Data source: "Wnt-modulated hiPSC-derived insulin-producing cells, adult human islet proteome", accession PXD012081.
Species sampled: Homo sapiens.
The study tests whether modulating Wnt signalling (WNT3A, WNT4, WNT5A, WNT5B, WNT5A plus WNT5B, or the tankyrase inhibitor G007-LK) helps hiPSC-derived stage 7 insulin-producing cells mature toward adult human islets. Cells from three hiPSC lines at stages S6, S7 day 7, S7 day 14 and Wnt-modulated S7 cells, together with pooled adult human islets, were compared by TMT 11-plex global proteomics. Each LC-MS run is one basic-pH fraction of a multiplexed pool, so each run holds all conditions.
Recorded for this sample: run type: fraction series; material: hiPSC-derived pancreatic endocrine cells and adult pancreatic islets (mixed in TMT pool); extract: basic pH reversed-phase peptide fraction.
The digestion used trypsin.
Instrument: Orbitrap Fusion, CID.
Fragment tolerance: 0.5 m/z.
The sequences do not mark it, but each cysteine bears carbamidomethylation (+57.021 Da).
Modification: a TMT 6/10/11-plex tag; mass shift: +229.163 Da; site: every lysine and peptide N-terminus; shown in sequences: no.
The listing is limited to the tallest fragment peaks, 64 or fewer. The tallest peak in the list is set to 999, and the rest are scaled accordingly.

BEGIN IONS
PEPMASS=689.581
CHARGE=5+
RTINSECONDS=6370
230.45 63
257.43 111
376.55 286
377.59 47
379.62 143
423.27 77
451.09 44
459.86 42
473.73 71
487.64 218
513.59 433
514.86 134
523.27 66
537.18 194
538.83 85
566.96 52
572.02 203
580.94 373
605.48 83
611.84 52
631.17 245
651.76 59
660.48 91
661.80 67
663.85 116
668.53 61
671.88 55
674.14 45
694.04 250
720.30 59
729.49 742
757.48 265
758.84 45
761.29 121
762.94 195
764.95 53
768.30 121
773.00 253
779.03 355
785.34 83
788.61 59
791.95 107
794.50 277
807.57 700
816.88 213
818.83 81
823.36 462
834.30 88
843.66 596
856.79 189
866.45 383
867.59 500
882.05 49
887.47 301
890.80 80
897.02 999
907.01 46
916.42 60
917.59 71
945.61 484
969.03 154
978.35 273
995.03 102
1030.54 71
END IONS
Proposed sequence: QKEEVSPEAVGVTSQRPVFCPFHK 99%
Calculated monoisotopic mass: 3442.8640 Da; Share of listed intensity explained: 25%; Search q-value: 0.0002; From protein: Transcription intermediary factor 1-alpha (TRIM24, O15164); Organism: Homo sapiens; Neutral mass: 3442.869 Da
What each peak is: y2 2+ (257.43), y1 (376.55), y1 iso1 (377.59), y4 2+ (379.62), b4 2+ (487.64), y2 (513.59), b5 2+ (537.18), y8 2+ (631.17), y3 (660.48), y15 3+ (663.85), y4 (757.48), b18 3+ (794.50), y11 2+ or a3 (816.88), b12 2+ (856.79), y5 (917.59), y15 2+ (995.03), y16 2+ (1030.54)